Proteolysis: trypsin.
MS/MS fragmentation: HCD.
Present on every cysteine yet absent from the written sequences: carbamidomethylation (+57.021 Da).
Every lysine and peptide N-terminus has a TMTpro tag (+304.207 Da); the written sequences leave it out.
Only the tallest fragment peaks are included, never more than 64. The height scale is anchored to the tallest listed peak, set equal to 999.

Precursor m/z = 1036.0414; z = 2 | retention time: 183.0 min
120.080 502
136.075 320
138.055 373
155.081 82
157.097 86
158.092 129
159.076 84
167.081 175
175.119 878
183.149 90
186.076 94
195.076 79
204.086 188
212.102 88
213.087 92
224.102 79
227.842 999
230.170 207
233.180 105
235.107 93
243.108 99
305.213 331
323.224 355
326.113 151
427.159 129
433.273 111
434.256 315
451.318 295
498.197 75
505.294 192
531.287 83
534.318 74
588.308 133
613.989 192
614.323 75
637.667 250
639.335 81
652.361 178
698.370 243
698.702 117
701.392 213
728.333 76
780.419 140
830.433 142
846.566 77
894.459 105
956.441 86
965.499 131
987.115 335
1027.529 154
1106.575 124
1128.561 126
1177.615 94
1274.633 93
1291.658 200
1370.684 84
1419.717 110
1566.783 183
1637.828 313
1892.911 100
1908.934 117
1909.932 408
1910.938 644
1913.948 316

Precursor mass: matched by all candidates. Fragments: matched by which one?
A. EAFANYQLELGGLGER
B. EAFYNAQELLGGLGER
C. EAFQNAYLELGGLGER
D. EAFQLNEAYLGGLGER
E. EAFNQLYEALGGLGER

Option C, EAFQNAYLELGGLGER. Ion types: b and y; matched: 13 for A, 12 for B, 19 for C, 13 for D and 13 for E.

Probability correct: 99%
Peak annotations: imm(F) = 120.08, imm(Y) = 136.08, y1-NH3 = 158.09, y1 = 175.12, whole tag = 305.21, b1 = 434.26, b2 = 505.29, y5 = 531.29, y6 = 588.31, b3 = 652.36, y7 = 701.39, b4 = 780.42, y8 = 830.43, b5 = 894.46, b6 = 965.50, precursor-NH3 2+ = 1027.53, y10 = 1106.58, b7 = 1128.56, y11 = 1177.62, y12-NH3 = 1274.63, y12 = 1291.66, b9 = 1370.68, y13 = 1419.72, y14 = 1566.78, y15 = 1637.83